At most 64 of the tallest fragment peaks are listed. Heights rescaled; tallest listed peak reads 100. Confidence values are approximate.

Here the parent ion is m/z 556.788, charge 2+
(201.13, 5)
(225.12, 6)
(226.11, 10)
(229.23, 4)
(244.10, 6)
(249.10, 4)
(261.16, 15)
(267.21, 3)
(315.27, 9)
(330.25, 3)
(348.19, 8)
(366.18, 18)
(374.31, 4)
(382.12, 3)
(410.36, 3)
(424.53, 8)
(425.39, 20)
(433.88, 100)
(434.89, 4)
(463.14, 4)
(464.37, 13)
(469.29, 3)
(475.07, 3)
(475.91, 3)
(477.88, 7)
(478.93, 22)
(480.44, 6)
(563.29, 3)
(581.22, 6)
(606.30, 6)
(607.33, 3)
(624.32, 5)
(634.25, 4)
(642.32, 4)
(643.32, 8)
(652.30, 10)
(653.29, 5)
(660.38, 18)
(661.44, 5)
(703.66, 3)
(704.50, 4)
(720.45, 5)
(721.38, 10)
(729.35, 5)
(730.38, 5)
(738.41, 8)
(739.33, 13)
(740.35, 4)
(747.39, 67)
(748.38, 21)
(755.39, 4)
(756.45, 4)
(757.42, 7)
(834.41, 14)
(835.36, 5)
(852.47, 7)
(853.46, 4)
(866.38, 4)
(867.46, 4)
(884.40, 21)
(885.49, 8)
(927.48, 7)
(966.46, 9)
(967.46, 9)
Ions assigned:
201.13	a2
229.23	b2
244.10	y2-NH3
261.16	y2
348.19	b3-H2O
366.18	b3
433.88	y8-H2O++
563.29	b5-H2O
581.22	b5
624.32	a6
634.25	b6-H2O
642.32	y6-H2O
643.32	y6-NH3
652.30	b6
653.29	b6 isotope
660.38	y6
661.44	y6 isotope
721.38	b7-H2O
729.35	y7-H2O
739.33	b7
740.35	b7 isotope
747.39	y7
748.38	y7 isotope
834.41	b8-H2O
852.47	b8
853.46	b8 isotope
866.38	y8-H2O
867.46	y8-NH3
884.40	y8
885.49	y8 isotope
966.46	b9
Best match: VEHSQASINK (0.99)
Molecular formula: C46H77N15O17
Monoisotopic mass: 1111.5622 Da
Matched intensity: 66%
Cleavages seen: 8 of 9
Precursor neutral mass: 1111.561 Da

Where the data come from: Sample details: organism: Bdellovibrio bacteriovorus; material: cells; extract: sucrose gradient top fraction (soluble cytosolic proteins); method: LTQ Orbitrap Velos, CID, 120 min stepped gradient. Protein digestion was performed with trypsin. MS/MS fragmentation: CID. The fragment scans are low resolution (about ±0.5 m/z).